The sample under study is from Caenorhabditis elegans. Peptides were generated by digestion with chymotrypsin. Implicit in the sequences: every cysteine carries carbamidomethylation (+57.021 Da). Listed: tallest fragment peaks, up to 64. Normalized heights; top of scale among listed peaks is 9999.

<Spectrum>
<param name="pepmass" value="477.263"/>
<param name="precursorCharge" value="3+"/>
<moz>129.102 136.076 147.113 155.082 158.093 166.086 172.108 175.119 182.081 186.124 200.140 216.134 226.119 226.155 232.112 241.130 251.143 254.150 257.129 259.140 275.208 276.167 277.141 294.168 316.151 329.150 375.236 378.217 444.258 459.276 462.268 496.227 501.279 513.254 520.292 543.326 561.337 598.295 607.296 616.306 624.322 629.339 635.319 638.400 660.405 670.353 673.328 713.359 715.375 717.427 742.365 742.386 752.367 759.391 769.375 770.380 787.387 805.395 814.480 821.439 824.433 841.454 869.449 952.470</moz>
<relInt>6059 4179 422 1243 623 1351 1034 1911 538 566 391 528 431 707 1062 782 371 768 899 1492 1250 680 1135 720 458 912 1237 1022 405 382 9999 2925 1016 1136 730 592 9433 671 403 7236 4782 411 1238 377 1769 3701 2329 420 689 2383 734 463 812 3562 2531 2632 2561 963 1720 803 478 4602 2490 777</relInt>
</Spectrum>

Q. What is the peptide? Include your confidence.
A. TRKDDPGVVSVTR, 0.99

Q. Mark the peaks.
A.
155.082	int PG
158.093	y1-17
175.119	y1
241.130	b2-17
251.143	b4(2+)
254.150	int PGV
259.140	y2-17
276.167	y2
375.236	y3
444.258	y4-18
462.268	y4
501.279	b4
543.326	y5-18
561.337	y5
598.295	b5-18
616.306	b5
660.405	y6
713.359	b6
717.427	y7
742.386	a7
752.367	b7-18
770.380	b7
814.480	y8
841.454	a8
869.449	b8

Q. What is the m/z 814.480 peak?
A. m/z 814.480 = y8; the last 8 residues (PGVVSVTR), charge 1+.

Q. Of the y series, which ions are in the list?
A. y1, y2, y3, y4, y5, y6, y7 and y8.